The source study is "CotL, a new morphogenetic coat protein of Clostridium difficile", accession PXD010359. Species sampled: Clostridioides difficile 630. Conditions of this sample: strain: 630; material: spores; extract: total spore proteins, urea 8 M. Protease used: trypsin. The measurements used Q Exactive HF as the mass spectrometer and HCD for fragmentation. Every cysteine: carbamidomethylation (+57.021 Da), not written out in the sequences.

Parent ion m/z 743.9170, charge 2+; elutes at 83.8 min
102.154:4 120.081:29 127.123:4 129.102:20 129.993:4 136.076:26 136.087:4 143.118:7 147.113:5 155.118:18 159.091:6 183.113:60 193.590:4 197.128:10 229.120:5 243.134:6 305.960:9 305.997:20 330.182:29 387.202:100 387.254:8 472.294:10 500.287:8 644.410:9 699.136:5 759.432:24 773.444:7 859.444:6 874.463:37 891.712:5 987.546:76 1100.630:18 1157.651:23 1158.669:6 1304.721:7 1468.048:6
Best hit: (+26)-VGFGIIDDEVIRK
Est. probability: 0.85
Close rivals: none found
Share of listed intensity explained: 77%
Backbone bonds with an ion: 8 of 12
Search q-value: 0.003
From protein: UPF0371 protein CD630_08980 (CD630_08980, Q18A92)
Location: 285-297
Precursor neutral mass: 1485.819 Da
Residues the ladder does not order: V1-G2, E9-R12
Assigned peaks: 147.11 -> y1 +K, 644.41 -> y5, 759.43 -> y6 +D, 874.46 -> y7 +D, 987.55 -> y8 +I, 1100.63 -> y9 +I, 1157.65 -> y10 +G, 1304.72 -> y11 +F, 183.11 -> b2 +(+26)-VG, 330.18 -> b3 +F, 387.20 -> b4 +G, 500.29 -> b5 +I, 129.10 -> y1-H2O, 155.12 -> a2, 472.29 -> a5, 229.12 -> internal ID, 120.08 -> imm. F